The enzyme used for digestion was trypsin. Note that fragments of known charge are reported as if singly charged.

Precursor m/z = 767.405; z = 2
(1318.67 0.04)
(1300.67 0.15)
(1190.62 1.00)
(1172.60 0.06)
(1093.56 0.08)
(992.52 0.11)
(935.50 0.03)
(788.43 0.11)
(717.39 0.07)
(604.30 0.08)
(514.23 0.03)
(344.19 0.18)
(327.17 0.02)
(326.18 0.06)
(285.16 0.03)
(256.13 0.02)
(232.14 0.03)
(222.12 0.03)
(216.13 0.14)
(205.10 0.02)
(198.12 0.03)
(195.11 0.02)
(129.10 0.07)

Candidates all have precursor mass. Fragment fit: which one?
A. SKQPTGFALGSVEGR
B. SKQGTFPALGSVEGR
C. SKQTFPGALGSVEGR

Candidate A.

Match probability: 99%
Identified fragments:
232.14: y2+
604.30: y6+
717.39: y7+
788.43: y8+
935.50: y9+
992.52: y10+
1093.56: y11+
1190.62: y12+
1318.67: y13+
216.13: b2+
344.19: b3+
1172.60: y12-H2O+
1300.67: y13-H2O+
198.12: b2-H2O+
326.18: b3-H2O+
327.17: b3-NH3+
205.10: internal GF
256.13: internal PTG